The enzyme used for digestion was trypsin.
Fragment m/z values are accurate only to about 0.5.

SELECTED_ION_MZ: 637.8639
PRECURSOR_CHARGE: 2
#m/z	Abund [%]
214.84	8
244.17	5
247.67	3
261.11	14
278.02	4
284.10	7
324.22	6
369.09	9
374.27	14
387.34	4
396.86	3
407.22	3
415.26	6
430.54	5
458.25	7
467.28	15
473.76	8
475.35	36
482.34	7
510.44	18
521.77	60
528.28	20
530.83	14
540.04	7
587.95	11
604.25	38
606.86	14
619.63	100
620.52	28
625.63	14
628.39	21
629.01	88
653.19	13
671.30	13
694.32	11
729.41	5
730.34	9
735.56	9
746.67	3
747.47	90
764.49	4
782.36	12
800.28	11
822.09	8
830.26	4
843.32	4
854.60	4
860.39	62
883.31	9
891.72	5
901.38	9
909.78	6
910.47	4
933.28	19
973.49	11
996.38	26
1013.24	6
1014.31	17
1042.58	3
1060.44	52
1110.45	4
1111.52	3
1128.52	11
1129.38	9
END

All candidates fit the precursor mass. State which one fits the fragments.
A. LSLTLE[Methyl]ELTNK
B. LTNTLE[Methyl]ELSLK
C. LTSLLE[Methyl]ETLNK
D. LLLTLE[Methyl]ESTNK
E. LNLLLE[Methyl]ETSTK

The answer is LTSLLE[Methyl]ETLNK, option C.

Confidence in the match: 0.90
Identified fragments:
m/z 244.17: y2-17
m/z 261.11: y2
m/z 284.10: b3-18
m/z 374.27: y3
m/z 387.34: a4
m/z 415.26: b4
m/z 458.25: y4-17
m/z 475.35: y4
m/z 521.77: y9-18^2
m/z 528.28: b5
m/z 530.83: y9^2
m/z 604.25: y5
m/z 629.01: precursor-18^2
m/z 653.19: b6-18
m/z 671.30: b6
m/z 729.41: y6-18
m/z 730.34: y6-17
m/z 747.47: y6
m/z 782.36: b7-18
m/z 800.28: b7
m/z 843.32: y7-17
m/z 860.39: y7
m/z 883.31: b8-18
m/z 901.38: b8
m/z 973.49: y8
m/z 996.38: b9-18
m/z 1014.31: b9
m/z 1042.58: y9-18
m/z 1060.44: y9
m/z 1110.45: b10-18
m/z 1128.52: b10
m/z 1129.38: b10 M+1